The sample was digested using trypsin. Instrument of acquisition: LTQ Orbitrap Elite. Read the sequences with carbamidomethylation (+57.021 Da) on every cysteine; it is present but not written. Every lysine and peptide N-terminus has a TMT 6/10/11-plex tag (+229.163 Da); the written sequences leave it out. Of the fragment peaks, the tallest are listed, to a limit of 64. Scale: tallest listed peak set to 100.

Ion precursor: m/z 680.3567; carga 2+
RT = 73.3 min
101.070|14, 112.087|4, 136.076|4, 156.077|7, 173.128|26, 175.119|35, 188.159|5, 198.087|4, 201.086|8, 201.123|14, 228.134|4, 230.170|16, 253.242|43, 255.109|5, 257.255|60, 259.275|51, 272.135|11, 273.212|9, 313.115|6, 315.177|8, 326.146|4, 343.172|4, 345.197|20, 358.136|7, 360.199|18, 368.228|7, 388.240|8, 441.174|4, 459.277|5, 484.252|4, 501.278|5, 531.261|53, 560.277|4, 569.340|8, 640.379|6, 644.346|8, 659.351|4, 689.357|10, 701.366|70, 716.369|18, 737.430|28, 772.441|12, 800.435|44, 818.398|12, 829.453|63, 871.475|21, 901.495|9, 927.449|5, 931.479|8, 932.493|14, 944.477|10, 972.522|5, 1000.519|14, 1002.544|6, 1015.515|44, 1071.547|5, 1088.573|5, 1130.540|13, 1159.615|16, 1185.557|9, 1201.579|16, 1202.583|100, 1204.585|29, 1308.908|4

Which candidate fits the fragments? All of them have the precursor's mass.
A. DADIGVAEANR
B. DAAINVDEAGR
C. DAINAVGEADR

Answer: A

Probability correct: 99%
Fragment assignments:
immonium R-17 112.087
y1 175.119
internal-AE 201.086
internal-GVA 228.134
whole tag 230.170
y2-17 272.135
y3-17 343.172
b1 345.197
y3 360.199
a2 388.240
b3 531.261
y5 560.277
b4 644.346
y6 659.351
b5 701.366
y7 716.369
a6 772.441
b6 800.435
y8 829.453
b7 871.475
y9-17 927.449
y9 944.477
a8 972.522
b8 1000.519
y10 1015.515
b9 1071.547